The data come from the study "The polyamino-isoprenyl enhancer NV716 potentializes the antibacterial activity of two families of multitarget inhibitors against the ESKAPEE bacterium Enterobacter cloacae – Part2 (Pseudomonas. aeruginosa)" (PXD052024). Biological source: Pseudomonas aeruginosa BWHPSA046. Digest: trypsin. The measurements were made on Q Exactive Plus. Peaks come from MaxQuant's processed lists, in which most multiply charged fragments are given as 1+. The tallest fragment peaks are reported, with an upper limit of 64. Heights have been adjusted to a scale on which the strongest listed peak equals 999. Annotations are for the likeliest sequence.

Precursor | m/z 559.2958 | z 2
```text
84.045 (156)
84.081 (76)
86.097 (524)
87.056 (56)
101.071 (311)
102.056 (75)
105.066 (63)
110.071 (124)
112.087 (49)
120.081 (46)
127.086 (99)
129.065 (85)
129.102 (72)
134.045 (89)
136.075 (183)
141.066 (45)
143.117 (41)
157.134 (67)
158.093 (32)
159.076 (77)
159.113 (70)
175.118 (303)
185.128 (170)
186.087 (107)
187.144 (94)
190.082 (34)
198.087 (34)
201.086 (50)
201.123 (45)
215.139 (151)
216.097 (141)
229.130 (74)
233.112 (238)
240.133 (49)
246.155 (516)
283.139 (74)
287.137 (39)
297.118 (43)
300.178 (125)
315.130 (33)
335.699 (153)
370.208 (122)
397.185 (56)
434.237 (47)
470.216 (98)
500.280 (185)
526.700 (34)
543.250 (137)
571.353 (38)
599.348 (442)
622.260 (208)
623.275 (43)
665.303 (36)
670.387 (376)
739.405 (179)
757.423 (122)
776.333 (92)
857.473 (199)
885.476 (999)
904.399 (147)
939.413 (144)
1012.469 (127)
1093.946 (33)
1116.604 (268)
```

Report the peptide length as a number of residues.
It has 10 residues.

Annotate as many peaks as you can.
imm. E-H2O: 84.045
imm. L/I: 86.097
imm. Q: 101.071
imm. E: 102.056
imm. R-NH3: 112.087
y1: 134.045
internal-AS-H2O: 141.066
internal-AS: 159.076
internal-SQ-H2O: 198.087
internal-SQ: 216.097
y2: 233.112
b5++: 300.178
b6++: 335.699
b7-H2O++: 370.208
b8-H2O++: 434.237
b4: 500.280
a5: 571.353
b5: 599.348
b6: 670.387
b7-H2O: 739.405
b7: 757.423
b8: 885.476

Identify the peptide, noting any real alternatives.
#1 RTEIVASQVD, very strong